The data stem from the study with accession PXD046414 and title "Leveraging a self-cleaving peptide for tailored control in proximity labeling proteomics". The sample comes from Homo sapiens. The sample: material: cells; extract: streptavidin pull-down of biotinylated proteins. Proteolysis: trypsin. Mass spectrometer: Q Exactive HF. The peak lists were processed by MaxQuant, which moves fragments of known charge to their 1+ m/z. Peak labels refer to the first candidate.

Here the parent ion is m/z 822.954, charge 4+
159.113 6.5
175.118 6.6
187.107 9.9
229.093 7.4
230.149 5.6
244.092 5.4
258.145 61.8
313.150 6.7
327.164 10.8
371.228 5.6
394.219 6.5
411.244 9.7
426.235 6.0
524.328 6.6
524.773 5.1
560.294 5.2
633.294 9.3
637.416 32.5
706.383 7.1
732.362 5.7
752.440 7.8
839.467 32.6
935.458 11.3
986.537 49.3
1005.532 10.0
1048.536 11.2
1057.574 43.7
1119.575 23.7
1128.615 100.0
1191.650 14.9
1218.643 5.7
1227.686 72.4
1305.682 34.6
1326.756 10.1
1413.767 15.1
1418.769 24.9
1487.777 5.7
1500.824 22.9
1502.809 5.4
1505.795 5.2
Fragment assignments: {"1128.615": "y10", "1227.686": "y11", "258.145": "b3", "986.537": "y8", "1057.574": "y9", "839.467": "y7", "637.416": "y5", "1500.824": "y14", "1413.767": "y13", "1326.756": "y12", "187.107": "SV internal", "411.244": "y3", "752.440": "y6", "175.118": "y1", "524.328": "y4", "394.219": "y3-NH3", "159.113": "SV-CO internal", "230.149": "a3", "371.228": "b4", "244.092": "EN internal"}
Candidate: SGLISVAITLHPTAAENISSVVAAFSDLLHVR [90%]
Formula: C147H242N40O45 | Theoretical neutral mass: 3287.7878 Da | Explained intensity: 70% | Cleavages seen: 15 of 31 | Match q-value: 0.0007 | Residues whose order the peaks leave open: S1-L3, S5-I18, H30-V31